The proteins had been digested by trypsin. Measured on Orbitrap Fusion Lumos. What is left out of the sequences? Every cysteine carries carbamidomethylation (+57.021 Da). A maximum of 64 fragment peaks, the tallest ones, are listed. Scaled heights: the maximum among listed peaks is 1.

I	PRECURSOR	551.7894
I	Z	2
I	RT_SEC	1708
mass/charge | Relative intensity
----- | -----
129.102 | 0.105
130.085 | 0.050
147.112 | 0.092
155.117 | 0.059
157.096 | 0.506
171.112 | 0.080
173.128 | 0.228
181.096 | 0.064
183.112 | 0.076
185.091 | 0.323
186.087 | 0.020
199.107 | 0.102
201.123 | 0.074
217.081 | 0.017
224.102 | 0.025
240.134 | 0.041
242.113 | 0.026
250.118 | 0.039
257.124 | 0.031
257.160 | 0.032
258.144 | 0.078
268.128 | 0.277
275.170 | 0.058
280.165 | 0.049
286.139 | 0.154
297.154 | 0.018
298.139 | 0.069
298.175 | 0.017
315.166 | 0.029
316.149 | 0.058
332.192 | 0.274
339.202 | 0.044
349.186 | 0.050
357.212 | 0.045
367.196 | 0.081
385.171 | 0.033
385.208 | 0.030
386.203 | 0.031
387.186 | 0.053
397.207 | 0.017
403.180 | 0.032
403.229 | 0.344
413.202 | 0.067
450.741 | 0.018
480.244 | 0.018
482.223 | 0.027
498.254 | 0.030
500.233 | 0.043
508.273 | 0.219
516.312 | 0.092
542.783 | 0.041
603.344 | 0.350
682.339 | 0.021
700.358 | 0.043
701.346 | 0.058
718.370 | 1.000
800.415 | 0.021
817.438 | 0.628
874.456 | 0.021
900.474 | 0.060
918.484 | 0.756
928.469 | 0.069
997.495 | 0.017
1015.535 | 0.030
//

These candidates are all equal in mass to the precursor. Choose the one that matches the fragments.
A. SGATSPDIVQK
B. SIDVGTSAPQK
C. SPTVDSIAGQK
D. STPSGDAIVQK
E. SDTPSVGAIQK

SPTVDSIAGQK, choice C. Count of matched b and y ions: 4 for A, 6 for B, 15 for C, 6 for D and 5 for E.

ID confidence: near certain
Peak labels:
129.10,y1-H2O
130.09,y1-NH3
147.11,y1
157.10,a2
171.11,internal-PT-CO
173.13,internal-TV-CO
181.10,internal-PT-H2O
183.11,internal-TV-H2O
185.09,b2
186.09,internal-GQ
199.11,internal-PT
201.12,internal-TV
257.12,internal-AGQ
257.16,y2-H2O
258.14,a3
268.13,b3-H2O
275.17,y2
280.17,internal-PTV-H2O
286.14,b3
298.14,internal-TVD-H2O
298.18,internal-PTV
315.17,y3-NH3
316.15,internal-TVD
332.19,y3
357.21,a4
367.20,b4-H2O
385.21,b4
386.20,y4-NH3
387.19,internal-DSIA
403.18,internal-TVDS
403.23,y4
413.20,internal-PTVD
450.74,y9-H2O++
482.22,b5-H2O
500.23,b5
508.27,y10++
516.31,y5
542.78,parent-H2O++
603.34,y6
682.34,b7-H2O
701.35,y7-NH3
718.37,y7
800.42,y8-NH3
817.44,y8
900.47,y9-H2O
918.48,y9
1015.54,y10